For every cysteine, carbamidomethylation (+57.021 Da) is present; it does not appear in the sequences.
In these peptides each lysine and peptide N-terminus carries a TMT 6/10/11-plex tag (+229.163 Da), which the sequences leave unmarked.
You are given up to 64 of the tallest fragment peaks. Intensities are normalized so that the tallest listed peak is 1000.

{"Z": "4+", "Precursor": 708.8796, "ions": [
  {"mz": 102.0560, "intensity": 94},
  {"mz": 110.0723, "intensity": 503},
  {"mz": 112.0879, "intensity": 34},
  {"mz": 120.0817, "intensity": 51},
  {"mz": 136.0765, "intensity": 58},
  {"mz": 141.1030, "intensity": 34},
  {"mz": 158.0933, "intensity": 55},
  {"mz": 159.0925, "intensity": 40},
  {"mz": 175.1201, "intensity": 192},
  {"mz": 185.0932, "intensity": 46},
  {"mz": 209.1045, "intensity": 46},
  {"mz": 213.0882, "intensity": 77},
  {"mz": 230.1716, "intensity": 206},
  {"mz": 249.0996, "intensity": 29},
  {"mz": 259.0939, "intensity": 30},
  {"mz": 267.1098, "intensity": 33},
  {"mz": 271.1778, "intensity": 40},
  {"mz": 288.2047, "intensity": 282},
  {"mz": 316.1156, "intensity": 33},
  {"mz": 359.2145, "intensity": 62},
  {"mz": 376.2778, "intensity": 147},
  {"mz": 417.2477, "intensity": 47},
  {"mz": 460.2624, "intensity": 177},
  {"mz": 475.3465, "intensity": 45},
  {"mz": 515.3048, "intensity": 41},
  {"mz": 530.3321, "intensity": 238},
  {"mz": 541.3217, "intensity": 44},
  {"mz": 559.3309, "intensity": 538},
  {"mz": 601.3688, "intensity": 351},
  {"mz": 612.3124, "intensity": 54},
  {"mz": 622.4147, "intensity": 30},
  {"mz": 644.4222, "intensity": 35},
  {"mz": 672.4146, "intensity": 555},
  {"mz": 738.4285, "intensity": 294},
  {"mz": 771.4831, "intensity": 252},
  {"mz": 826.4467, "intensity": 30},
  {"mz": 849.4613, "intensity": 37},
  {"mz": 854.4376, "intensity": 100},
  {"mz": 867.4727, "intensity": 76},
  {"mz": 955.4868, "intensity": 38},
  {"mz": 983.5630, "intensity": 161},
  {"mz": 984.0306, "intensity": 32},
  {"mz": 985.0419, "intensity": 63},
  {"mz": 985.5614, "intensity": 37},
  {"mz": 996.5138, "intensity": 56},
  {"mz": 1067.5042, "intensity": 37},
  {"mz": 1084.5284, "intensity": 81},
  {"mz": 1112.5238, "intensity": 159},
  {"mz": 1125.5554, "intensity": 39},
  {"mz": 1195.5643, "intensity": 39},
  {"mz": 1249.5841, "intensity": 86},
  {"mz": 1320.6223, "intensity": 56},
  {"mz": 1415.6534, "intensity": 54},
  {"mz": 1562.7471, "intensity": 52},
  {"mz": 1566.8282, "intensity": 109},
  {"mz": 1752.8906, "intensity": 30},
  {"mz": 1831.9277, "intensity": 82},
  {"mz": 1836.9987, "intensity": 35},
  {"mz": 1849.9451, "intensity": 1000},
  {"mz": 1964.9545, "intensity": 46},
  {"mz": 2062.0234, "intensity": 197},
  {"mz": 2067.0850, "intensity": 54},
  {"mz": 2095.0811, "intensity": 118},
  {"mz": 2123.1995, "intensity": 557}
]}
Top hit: ETVIVPDPADRATIEEEHALELR, 0.99
PTMs: only the fixed ones
Elemental formula: C120[13C]4H203N32[15N]O42
Intensity explained: 76%
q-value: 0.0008
Fragment ions: {"immonium E": 102.0560, "immonium H": 110.0723, "immonium R-NH3": 112.0879, "y1-NH3+": 158.0933, "y1+": 175.1201, "int PD-CO": 185.0932, "int HA": 209.1045, "int PD": 213.0882, "whole tag": 230.1716, "int EH-H2O": 249.0996, "int EE": 259.0939, "int EH": 267.1098, "y2-NH3+": 271.1778, "y2+": 288.2047, "b1+": 359.2145, "y3+": 417.2477, "b2+": 460.2624, "y4+": 530.3321, "b3-H2O+": 541.3217, "b3+": 559.3309, "y5+": 601.3688, "int PADRAT": 612.3124, "a4+": 644.4222, "b4+": 672.4146, "y6+": 738.4285, "b5+": 771.4831, "y7-H2O+": 849.4613, "y7+": 867.4727, "b7+": 983.5630, "y8+": 996.5138, "y9+": 1125.5554, "y13+": 1566.8282, "y15+": 1752.8906, "y16-H2O+": 1831.9277, "b15+": 1836.9987, "y16+": 1849.9451, "y18+": 2062.0234, "a17+": 2067.0850, "b17+": 2095.0811}

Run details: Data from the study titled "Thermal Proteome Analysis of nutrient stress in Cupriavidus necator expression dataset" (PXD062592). Organism of origin: Cupriavidus necator H16. Recorded for this sample: strain: H16; material: cells. Proteins were cut into peptides with trypsin. The experiment used Q Exactive as its mass spectrometer. The peak lists were processed by MaxQuant, which moves fragments of known charge to their 1+ m/z.